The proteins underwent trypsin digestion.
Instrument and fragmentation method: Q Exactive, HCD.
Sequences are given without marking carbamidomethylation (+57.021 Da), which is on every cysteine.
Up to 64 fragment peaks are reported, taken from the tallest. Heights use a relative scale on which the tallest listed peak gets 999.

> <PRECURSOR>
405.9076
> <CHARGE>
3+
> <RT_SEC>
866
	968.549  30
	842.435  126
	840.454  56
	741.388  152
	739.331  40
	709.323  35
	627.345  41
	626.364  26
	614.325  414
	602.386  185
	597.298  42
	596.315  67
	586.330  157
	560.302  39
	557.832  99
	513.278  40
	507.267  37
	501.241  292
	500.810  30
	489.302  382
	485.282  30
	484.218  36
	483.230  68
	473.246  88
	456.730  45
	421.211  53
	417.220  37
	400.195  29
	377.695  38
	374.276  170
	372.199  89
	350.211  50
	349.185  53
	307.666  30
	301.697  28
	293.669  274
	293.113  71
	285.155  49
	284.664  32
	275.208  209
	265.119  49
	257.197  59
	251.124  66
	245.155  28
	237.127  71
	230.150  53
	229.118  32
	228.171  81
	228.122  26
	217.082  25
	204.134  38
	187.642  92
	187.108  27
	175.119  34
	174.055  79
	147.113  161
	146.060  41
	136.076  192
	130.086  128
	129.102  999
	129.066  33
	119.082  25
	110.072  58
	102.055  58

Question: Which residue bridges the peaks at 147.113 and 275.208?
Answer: Gap: 128.095 | Match: lysine (K) | Residue mass: 128.095

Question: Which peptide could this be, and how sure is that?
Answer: TNRELLDVKK, 0.99

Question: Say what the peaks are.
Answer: 102.055 = imm E; 129.102 = y1-H2O; 130.086 = y1-NH3; 147.113 = y1; 187.642 = y3^2; 228.171 = internal-VK; 229.118 = internal-LD; 245.155 = y4^2; 251.124 = b4^2; 257.197 = y2-H2O; 275.208 = y2; 301.697 = y5^2; 307.666 = b5^2; 372.199 = b3; 374.276 = y3; 400.195 = internal-NRE; 473.246 = a4; 483.230 = b4-H2O; 484.218 = b4-NH3; 489.302 = y4; 500.810 = y8^2; 501.241 = b4; 513.278 = internal-NREL; 557.832 = y9^2; 586.330 = a5; 596.315 = b5-H2O; 597.298 = b5-NH3; 602.386 = y5; 614.325 = b5; 842.435 = b7

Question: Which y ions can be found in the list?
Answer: y1, y2, y3, y4, y5, y8 and y9.

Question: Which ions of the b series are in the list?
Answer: b3, b4, b5 and b7.

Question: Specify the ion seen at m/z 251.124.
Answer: The peak at m/z 251.124 is b4^2: the first 4 residues (TNRE), charge 2+.